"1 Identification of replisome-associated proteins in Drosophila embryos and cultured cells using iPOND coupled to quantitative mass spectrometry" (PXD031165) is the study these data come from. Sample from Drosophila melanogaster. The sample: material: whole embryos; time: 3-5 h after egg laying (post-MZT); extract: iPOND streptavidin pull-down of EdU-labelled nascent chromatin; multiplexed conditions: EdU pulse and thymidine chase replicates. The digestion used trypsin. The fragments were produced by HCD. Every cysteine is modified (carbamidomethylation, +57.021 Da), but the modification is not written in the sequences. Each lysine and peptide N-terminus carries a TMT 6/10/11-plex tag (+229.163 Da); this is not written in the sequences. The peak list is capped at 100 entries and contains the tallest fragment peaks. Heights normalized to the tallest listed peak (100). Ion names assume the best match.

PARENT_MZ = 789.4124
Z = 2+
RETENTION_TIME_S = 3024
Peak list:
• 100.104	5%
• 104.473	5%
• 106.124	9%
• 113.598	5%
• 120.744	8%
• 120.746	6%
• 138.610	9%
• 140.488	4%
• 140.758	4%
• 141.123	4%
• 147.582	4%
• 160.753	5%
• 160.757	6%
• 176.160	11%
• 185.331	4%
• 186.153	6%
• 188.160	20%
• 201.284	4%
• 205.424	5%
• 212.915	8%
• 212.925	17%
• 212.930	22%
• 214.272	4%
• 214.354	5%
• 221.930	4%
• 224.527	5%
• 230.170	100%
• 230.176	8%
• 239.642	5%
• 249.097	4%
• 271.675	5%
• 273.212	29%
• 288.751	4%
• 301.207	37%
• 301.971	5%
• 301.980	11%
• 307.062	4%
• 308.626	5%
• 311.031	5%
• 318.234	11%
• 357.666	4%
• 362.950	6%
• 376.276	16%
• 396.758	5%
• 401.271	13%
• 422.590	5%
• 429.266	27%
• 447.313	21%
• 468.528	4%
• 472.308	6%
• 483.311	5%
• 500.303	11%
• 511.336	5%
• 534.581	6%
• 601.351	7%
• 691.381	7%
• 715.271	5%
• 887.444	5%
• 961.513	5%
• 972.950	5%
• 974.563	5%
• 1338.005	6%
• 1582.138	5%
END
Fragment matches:
376.28 y1 +K
447.31 y2 +A
691.38 y4 +ED
301.21 b1 +A
429.27 b2 +Q
500.30 b3 +A
601.35 b4 +T
887.44 b7 +GND
273.21 a1
401.27 a2
472.31 a3
230.17 intact tag
Rank 1: AQATGNDEDAK (confidence 0.99)
Formula: C59[13C]8H110N16[15N]2O25
Monoisotopic mass: 1576.8099 Da
Share of listed intensity explained: 46%
Bonds covered: 7 of 10
Organism: Drosophila melanogaster